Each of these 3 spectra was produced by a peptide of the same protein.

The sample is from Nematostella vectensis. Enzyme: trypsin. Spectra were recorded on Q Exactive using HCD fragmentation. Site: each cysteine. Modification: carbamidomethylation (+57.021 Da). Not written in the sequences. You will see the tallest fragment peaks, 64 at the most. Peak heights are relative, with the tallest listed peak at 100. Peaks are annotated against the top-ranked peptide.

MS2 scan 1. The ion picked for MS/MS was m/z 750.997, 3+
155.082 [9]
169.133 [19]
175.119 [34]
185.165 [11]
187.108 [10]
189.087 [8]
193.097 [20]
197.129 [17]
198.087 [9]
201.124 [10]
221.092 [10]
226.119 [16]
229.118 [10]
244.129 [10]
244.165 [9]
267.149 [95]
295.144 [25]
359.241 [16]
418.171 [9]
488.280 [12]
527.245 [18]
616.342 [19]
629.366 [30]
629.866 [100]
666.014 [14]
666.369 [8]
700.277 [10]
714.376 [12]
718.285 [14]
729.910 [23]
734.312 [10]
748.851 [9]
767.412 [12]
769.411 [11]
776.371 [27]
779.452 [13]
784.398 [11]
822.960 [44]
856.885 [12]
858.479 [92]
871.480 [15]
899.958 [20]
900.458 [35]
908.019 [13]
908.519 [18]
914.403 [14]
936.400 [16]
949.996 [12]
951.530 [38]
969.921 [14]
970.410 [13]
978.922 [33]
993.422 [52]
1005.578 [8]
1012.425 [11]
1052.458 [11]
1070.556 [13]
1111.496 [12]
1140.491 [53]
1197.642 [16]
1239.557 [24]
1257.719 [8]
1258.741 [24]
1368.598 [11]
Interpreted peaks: y1 +R = 175.119, y3 +AL = 359.241, y4 +E = 488.280, y5 +Q = 616.342, y6 +C = 776.371, y7 +C = 936.400, y8 +G = 993.422, y9 +F = 1140.491, y10 +V = 1239.557, y11 +E = 1368.598, y12^2 +K = 748.851, y14^2 +TD = 856.885, y15^2 +D = 914.403, y16^2 +E = 978.922, y17^2 +F = 1052.458, b2 +FF = 295.144, b8 = 1012.425, b9 +V = 1111.496, y16-H2O^2 = 969.921, y16-NH3^2 = 970.410, a2 = 267.149
Candidate sequences:
#1 FFEDTDKEVFGCCQEALR	0.99

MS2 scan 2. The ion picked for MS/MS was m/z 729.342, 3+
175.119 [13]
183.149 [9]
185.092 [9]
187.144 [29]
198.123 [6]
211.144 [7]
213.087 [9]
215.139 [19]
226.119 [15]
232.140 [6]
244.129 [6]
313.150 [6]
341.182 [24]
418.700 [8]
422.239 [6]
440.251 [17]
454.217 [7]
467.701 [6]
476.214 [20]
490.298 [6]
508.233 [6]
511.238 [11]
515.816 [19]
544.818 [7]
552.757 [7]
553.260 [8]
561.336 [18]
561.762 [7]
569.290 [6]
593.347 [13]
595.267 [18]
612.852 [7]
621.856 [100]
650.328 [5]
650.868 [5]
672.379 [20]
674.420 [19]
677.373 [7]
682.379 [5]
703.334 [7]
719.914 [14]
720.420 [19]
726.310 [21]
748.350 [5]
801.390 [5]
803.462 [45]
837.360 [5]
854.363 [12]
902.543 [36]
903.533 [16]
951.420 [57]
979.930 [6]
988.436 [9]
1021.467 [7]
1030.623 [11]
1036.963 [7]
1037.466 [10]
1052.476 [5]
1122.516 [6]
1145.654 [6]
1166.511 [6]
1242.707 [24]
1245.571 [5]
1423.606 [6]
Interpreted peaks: y1 +R = 175.119, y4 +AMM = 508.233, y5 +S = 595.267, y6 +M = 726.310, y7 +Q = 854.363, y8 +P = 951.420, y8^2 = 476.214, y9 +T = 1052.476, y10 +N = 1166.511, y13 +GEA = 1423.606, y19^2 = 988.436, y20^2 +P = 1036.963, b2 +IP = 211.144, y8-NH3^2 = 467.701, y19-NH3^2 = 979.930, a2 = 183.149, internal-NTP = 313.150, y20^2 13C = 1037.466
Candidate sequences:
#1 IPSGAISHGEANTPQMSAMMR	0.99

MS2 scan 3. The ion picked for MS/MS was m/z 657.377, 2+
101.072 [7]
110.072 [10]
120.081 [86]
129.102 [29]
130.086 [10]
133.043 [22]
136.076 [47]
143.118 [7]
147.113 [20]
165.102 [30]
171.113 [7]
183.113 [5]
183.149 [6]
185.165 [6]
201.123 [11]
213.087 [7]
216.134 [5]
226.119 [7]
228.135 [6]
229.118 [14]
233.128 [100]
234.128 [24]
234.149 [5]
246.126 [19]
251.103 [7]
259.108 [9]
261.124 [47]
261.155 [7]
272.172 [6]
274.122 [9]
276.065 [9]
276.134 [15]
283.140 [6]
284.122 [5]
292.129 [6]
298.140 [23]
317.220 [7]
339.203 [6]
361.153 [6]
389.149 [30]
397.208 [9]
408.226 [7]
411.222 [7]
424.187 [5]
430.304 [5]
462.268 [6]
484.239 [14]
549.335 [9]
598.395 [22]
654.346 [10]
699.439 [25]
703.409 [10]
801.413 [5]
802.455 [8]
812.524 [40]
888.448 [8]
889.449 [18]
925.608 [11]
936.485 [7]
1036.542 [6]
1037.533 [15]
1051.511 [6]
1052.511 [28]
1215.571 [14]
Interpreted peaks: y1 +K = 147.113, y3 +GI = 317.220, y4 +L = 430.304, y6 +PA = 598.395, y7 +T = 699.439, y8 +I = 812.524, y9 +I = 925.608, b2 +ID = 229.118, b3 +C = 389.149, y1-H2O = 129.102, y1-NH3 = 130.086, b10-H2O = 1036.542, a2 = 201.123, a3 = 361.153, internal-PALG = 339.203, Imm-C(cam) = 133.043
Candidate sequences:
#1 IDCIITPALGIK	0.99

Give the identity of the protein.
Amidase domain-containing protein (NEMVEDRAFT_v1g216470, A7SRV3).

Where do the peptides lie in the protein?
FFEDTDKEVFGCCQEALR (62-79), IDCIITPALGIK (168-179), IPSGAISHGEANTPQMSAMMR (183-203).

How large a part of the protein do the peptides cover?
They cover 51 of 552 residues (9%).